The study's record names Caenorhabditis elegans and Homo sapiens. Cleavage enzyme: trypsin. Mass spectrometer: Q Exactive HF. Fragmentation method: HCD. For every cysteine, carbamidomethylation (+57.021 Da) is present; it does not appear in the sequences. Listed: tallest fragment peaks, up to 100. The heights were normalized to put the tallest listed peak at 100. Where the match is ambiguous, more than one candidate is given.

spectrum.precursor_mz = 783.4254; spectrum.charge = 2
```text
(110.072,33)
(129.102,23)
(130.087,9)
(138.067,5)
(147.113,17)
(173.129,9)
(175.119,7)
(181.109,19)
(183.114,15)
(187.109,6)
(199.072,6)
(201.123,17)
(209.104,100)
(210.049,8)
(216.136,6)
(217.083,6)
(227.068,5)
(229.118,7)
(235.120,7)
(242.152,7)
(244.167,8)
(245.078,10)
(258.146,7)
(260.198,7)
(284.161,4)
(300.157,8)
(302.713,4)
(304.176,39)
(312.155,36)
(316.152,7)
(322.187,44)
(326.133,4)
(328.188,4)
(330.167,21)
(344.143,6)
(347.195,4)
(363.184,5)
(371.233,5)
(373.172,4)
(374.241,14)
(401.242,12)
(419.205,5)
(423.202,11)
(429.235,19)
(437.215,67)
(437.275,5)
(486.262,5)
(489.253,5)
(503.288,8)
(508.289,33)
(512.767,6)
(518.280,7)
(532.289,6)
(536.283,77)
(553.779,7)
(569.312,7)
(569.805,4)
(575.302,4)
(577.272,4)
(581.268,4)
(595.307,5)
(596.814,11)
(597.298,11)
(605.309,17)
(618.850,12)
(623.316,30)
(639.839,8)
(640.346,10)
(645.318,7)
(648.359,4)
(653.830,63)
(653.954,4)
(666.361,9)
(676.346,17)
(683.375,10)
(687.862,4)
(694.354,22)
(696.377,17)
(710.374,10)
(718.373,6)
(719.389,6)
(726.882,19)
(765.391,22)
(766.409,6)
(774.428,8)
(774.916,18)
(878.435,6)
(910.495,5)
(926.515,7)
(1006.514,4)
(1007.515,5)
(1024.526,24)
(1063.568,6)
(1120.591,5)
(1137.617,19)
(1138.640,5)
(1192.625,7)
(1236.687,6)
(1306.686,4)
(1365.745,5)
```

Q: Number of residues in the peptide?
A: It contains 13 residues.

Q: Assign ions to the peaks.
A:
y1 +K	147.113
y2 +I	260.198
y3 +N	374.241
y4 +E	503.288
y5 +H	640.346
y7 +NR	910.495
y8 +N	1024.526
y8++	512.767
y9 +I	1137.617
y9++	569.312
y10 +V	1236.687
y10++	618.850
y11 +E	1365.745
y11++	683.375
y12++ +S	726.882
b2 +LS	201.123
b3 +E	330.167
b4 +V	429.235
b8	926.515
b9 +H	1063.568
b9++	532.289
b10 +E	1192.625
b10++	596.814
b11++ +N	653.830
b12++ +I	710.374
y1-H2O	129.102
y1-NH3	130.087
y4-NH3	486.262
y5-NH3	623.316
y8-H2O	1006.514
y8-NH3	1007.515
y9-NH3	1120.591
y12-NH3++	718.373
b2-H2O	183.114
b3-H2O	312.155
b11-NH3++	645.318
a2	173.129
a4	401.242
p-H2O++	774.428
p-NH3++	774.916
SEV internal	316.152
imm(H)	110.072

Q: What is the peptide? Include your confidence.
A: LSEVINNRHENIK 99%